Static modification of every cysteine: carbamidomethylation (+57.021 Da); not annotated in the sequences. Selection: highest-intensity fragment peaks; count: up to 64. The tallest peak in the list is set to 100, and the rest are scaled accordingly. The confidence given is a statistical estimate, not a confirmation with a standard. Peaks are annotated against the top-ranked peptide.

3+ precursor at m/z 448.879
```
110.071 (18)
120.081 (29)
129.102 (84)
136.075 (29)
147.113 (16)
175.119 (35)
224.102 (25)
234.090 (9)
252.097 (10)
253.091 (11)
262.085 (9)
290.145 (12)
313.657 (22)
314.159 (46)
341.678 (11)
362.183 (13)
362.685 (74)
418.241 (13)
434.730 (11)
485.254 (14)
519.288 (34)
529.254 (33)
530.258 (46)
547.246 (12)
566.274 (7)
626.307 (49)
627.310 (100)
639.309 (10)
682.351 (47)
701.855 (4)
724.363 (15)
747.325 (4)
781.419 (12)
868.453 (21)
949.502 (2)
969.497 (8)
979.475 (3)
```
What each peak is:
y5+ 682.351
y1+ 175.119
y4+ 519.288
Imm-Y 136.075
y7+ 868.453
y8++ 485.254
y3+ 418.241
y6+ 781.419
y2+ 290.145
y7++ 434.730
y5++ 341.678
y8+ 969.497
Proposed sequence: NTCTSVYTKDR (confidence 99%)
Mods: only the fixed ones | Elemental formula: C54H89N17O21S | Monoisotopic mass: 1343.6140 Da | Matched intensity: 28% | Backbone bonds with an ion: 8 of 10 | From protein: DNA-dependent protein kinase catalytic subunit (PRKDC, P78527) | Residues: 109-119 | Neutral mass: 1343.615 Da

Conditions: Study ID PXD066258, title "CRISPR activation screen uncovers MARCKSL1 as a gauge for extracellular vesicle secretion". The biological material was derived from Homo sapiens. Digestion protease: trypsin. Precursors were fragmented using HCD.